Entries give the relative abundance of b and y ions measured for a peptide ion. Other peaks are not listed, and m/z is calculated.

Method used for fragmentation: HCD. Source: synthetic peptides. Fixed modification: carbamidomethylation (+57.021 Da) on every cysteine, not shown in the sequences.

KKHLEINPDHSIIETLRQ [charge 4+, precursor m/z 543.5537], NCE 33
129.1022 28 b2^2
147.0764 30 y1
197.6317 1 b3^2
208.6344 1 y3^2
254.1737 4 b4^2
257.1972 11 b2
259.1583 4 y4^2
303.1775 14 y2
318.6950 15 b5^2
323.6796 1 y5^2
375.2371 20 b6^2
380.2216 3 y6^2
394.2561 8 b3
404.8876 26 b10^3
416.2616 21 y3
432.2585 25 b7^2
433.8983 41 b11^3
471.5930 5 b12^3
480.7849 1 b8^2
509.2877 2 b13^3
517.3093 69 y4
538.2984 19 b9^2
548.8091 18 y9^2
552.3019 2 b14^3
593.3196 4 y15^3
606.3226 4 y10^2
606.8278 21 b10^2
636.3828 13 b5
639.0059 4 y16^3
646.3519 100 y5
650.3439 38 b11^2
654.8489 37 y11^2
675.7128 3 b17^3
681.7042 2 y17^3
706.8859 15 b12^2
711.8704 17 y12^2
749.4669 6 b6
759.4359 70 y6
763.4279 4 b13^2
768.4125 8 y13^2
827.9492 2 b14^2
832.9338 3 y14^2
863.5098 4 b7
872.5200 16 y7
889.4758 1 y15^2
959.5520 12 y8
960.5625 5 b8
1075.5895 2 b9
1096.6110 3 y9

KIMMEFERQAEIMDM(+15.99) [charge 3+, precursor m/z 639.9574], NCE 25
166.0532 82 y1
242.1863 3 b2
281.0802 76 y2
373.2268 2 b3
412.1207 27 y3
525.2047 3 y4
533.2646 4 b8^2
597.2939 4 b9^2
632.8125 11 b10^2
633.3099 13 b5
697.3338 79 b11^2
753.8758 100 b12^2
819.3961 45 b13^2
876.9095 56 b14^2

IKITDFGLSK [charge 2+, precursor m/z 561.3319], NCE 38
147.1128 100 y1
234.1448 51 y2
242.1863 58 b2
286.1761 9 b5^2
347.2289 18 y3
355.2704 20 b3
404.2504 27 y4
504.7899 25 y9^2
551.3188 56 y5
666.3457 31 y6
767.3934 91 y7
880.4775 95 y8

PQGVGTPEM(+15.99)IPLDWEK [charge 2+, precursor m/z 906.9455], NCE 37
147.1128 15 y1
226.1186 78 b2
276.1554 12 y2
283.1401 78 b3
382.2085 21 b4
462.2347 27 y3
540.2776 8 b6
577.2617 25 y4
690.3457 6 y5
787.3985 100 y6
900.4825 6 y7
913.4084 3 b9
1026.4924 3 b10
1273.6133 7 y10

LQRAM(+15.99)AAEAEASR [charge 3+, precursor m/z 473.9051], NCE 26
167.0977 1 y3^2
175.1190 8 y1
199.6292 1 b3^2
231.6190 2 y4^2
235.1477 2 b4^2
242.1499 10 b2
262.1510 17 y2
267.1375 15 y5^2
308.6654 43 b5^2
331.6588 4 y6^2
333.1881 62 y3
344.1840 98 b6^2
367.1774 5 y7^2
379.7025 58 b7^2
398.2510 5 b3
402.6960 1 y8^2
444.2238 52 b8^2
462.2307 77 y4
469.2881 6 b4
476.2137 1 y9^2
479.7424 16 b9^2
511.7322 1 y10^2
533.2678 100 y5
544.2637 4 b10^2
579.7822 1 b11^2
589.7828 33 y11^2
616.3235 10 b5
653.8121 46 y12^2
662.3104 86 y6
687.3607 20 b6
733.3475 13 y7
758.3978 16 b7
804.3846 6 y8
887.4404 11 b8
951.4200 1 y9
958.4775 3 b9
1022.4572 1 y10
1087.5200 1 b10

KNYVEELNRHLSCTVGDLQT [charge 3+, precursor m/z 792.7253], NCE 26
120.0655 10 y1
136.0744 3 imm Y
248.1241 12 y2
361.2082 1 y3
406.2085 1 b3
634.3195 4 b5
642.3282 5 b10^2
698.8702 11 b11^2
742.3862 6 b12^2
763.3621 2 b6
822.4016 5 b13^2
872.9254 12 b14^2
922.4596 20 b15^2
936.4495 2 y16^2
950.9703 10 b16^2
1008.4838 100 b17^2
1065.0259 68 b18^2
1124.5367 2 y19^2
1129.0552 12 b19^2